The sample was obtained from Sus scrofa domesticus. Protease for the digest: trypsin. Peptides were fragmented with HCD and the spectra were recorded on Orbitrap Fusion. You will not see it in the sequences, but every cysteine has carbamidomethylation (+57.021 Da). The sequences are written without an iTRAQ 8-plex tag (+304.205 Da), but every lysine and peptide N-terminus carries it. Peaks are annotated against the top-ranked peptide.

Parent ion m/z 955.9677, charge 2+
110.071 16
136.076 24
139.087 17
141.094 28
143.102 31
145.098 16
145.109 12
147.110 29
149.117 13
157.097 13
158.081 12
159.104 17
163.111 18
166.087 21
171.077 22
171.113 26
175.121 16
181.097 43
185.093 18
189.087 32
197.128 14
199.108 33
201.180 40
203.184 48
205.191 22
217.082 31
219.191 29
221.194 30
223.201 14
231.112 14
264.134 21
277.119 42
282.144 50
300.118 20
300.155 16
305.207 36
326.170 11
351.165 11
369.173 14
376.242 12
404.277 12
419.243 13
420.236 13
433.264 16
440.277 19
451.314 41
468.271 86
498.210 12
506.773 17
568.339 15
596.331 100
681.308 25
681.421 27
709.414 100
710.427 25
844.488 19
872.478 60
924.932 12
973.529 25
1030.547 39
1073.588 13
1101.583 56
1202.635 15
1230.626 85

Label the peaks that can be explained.
m/z 709.414: b3
m/z 596.331: b2
m/z 468.271: b1
m/z 1230.626: b8
m/z 872.478: b4
m/z 1101.583: b7
m/z 282.144: internal-PTT-H2O
m/z 181.097: internal-PT-H2O
m/z 277.119: y2-H2O
m/z 1030.547: b6
m/z 199.108: internal-PT
m/z 189.087: internal-TS
m/z 217.082: internal-SE
m/z 681.421: a3
m/z 171.113: internal-PT-CO
m/z 973.529: b5
m/z 681.308: y6
m/z 136.076: Y immonium
m/z 171.077: internal-TS-H2O
m/z 166.087: y1
m/z 440.277: a1
m/z 844.488: a4
m/z 300.155: internal-PTT
m/z 1202.635: a8
m/z 568.339: a2
m/z 1073.588: a7

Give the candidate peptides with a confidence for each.
YQLYTGAEPTTSEF
Estimated probability: 99%

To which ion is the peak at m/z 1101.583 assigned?
The ion b7 accounts for m/z 1101.583: the first 7 residues (YQLYTGA), charge 1+.

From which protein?
Sarcalumenin (SRL, F1RK48), residues 452 to 465.

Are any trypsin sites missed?
No missed sites.